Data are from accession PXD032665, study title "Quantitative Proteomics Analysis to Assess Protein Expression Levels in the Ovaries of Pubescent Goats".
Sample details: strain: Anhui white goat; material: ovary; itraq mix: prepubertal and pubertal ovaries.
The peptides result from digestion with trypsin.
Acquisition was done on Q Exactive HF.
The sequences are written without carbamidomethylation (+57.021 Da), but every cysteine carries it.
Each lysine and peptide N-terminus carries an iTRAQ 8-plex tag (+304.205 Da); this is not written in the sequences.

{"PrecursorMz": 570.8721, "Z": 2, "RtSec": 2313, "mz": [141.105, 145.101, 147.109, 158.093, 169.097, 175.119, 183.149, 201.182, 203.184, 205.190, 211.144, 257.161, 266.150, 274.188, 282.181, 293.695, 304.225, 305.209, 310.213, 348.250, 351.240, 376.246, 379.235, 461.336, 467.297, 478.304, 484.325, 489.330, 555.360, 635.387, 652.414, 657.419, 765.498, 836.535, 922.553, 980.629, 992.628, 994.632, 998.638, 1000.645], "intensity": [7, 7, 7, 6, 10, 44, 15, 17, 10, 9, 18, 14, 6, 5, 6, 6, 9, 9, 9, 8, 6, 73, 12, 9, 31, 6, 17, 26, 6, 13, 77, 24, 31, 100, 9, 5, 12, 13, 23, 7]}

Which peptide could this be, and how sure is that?
ALPAPIVR
Confidence: 99%

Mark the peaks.
y_1-NH3 (158.093), int(PA) (169.097), y_1 (175.119), int(LP-CO) (183.149), int(LP) (211.144), y_2-NH3 (257.161), int(PAP) (266.150), y_2 (274.188), int(LPA) (282.181), int(PIV) (310.213), a_1 (348.250), b_1 (376.246), int(LPAP) (379.235), a_2 (461.336), y_4-NH3 (467.297), int(PAPIV) (478.304), y_4 (484.325), b_2 (489.330), y_5 (555.360), y_6-NH3 (635.387), y_6 (652.414), b_4 (657.419), y_7 (765.498)

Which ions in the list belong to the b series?
b1, b2 and b4.

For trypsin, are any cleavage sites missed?
None present.

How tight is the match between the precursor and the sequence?
Error in ppm: -3.2 (calculated m/z 570.8739).